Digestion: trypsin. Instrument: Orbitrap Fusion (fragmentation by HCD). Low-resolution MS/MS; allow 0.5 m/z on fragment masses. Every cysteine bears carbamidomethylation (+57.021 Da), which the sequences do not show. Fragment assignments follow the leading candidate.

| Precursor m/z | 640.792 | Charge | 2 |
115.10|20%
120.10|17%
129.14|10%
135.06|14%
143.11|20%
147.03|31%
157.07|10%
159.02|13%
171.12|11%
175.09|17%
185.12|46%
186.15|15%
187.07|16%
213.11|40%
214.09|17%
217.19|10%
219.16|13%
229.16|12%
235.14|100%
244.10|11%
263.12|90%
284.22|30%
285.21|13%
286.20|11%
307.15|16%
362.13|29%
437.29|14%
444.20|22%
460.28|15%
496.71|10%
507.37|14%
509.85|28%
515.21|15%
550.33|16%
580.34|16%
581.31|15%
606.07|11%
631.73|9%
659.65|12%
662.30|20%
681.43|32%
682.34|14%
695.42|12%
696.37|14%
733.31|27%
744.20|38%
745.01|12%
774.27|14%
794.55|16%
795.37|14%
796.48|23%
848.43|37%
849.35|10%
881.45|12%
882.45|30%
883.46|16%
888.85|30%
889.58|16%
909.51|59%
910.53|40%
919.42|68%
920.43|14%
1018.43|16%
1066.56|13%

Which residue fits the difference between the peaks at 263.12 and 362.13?
The spacing comes out at 99.01. That corresponds to valine (V), residue mass 99.07.

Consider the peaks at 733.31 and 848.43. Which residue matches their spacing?
The gap is 115.12, which matches aspartate (D), residue mass 115.03.

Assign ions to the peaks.
147.03: y1, 307.15: y2, 444.20: y3, 515.21: y4, 662.30: y5, 733.31: y6, 848.43: y7, 919.42: y8, 460.28: y8²⁺, 1018.43: y9, 509.85: y9²⁺, 263.12: b2, 362.13: b3, 129.14: y1-H2O, 235.14: a2, 631.73: parent-H2O²⁺, 120.10: imm(F), 849.35: y7 13C, 920.43: y8 13C

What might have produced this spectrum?
DFVADAFAHCK, 0.99

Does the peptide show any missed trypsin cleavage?
No missed sites.

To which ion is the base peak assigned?
The peak at m/z 235.14 is assigned to a2, which represents the first 2 residues (DF), charge 1+, minus CO.